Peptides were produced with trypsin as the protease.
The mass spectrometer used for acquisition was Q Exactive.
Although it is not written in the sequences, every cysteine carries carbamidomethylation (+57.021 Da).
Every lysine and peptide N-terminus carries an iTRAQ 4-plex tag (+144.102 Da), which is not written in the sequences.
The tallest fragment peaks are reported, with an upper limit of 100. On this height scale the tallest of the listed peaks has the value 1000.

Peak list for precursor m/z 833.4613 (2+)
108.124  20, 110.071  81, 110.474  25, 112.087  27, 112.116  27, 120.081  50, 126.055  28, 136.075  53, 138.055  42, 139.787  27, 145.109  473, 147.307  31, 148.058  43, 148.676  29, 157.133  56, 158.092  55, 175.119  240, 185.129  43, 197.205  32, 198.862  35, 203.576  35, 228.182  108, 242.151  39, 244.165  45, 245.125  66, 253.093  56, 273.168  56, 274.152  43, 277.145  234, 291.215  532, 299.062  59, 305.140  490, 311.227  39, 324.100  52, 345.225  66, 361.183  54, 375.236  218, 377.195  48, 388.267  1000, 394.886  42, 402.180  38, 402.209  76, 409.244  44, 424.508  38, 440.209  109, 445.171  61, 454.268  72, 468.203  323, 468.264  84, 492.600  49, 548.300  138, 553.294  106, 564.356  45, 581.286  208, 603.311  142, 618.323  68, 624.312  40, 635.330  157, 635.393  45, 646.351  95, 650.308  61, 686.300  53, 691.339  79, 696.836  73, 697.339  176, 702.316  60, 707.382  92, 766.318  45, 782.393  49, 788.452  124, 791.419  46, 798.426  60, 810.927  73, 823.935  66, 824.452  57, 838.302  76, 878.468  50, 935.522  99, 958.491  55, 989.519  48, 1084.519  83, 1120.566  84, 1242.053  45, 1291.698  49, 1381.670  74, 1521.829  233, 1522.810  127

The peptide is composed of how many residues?
It has 11 residues.

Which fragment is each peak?
175.119 -> y1 | 375.236 -> y3 | 618.323 -> y5 | 878.468 -> y7 | 1120.566 -> y9 | 274.152 -> b1 | 788.452 -> b4 | 935.522 -> b5 | 468.264 -> b5 2+ | 1291.698 -> b8 | 646.351 -> b8 2+ | 158.092 -> y1-NH3 | 245.125 -> y2-NH3 | 824.452 -> parent-H2O 2+ | 112.087 -> Imm-R-NH3 | 120.081 -> Imm-F | 145.109 -> intact tag

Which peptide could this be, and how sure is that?
EKNQFIQDISR (near certain)